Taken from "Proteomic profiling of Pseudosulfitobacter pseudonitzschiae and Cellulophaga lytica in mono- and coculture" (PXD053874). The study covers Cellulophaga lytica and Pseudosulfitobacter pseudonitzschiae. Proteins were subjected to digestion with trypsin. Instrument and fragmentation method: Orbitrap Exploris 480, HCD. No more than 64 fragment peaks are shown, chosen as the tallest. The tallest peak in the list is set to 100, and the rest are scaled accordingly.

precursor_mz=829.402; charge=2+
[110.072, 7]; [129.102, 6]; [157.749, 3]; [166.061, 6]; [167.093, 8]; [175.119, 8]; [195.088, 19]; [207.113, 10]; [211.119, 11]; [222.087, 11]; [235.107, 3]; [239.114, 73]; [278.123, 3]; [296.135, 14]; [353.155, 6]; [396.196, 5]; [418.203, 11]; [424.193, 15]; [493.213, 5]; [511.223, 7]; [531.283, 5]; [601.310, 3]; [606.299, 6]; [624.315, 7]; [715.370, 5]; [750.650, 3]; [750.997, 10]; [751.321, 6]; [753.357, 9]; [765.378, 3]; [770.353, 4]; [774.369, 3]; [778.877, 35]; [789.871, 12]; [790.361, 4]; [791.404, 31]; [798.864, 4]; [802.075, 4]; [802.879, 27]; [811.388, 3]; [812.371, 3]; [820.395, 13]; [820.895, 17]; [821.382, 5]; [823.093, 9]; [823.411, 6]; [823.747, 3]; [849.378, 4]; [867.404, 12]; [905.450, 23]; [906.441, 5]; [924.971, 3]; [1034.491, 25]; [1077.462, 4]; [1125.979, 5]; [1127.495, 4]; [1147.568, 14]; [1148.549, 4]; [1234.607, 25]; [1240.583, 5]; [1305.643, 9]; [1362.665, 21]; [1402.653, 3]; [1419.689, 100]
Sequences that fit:
1. THGGASLENPYINER 0.99
PTMs: none; Elemental formula: C70H108N22O25; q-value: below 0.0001; Taxon: Cellulophaga lytica; Measured neutral mass: 1656.789 Da
Matched peaks: 110.072 -> imm. H, 167.093 -> internal-HG-CO, 175.119 -> y1, 195.088 -> internal-HG, 211.119 -> a2, 239.114 -> b2, 278.123 -> b3-H2O, 296.135 -> b3, 353.155 -> b4, 396.196 -> a5, 418.203 -> y3, 424.193 -> b5, 493.213 -> b6-H2O, 511.223 -> b6, 531.283 -> y4, 606.299 -> b7-H2O, 624.315 -> b7, 753.357 -> b8, 770.353 -> y14-NH3++, 774.369 -> y6-NH3, 778.877 -> y14++, 791.404 -> y6, 820.395 -> prec-H2O++, 820.895 -> prec-NH3++, 849.378 -> b9-H2O, 867.404 -> b9, 905.450 -> y7, 1034.491 -> y8, 1147.568 -> y9, 1234.607 -> y10, 1240.583 -> b12, 1305.643 -> y11, 1362.665 -> y12, 1402.653 -> y13-NH3, 1419.689 -> y13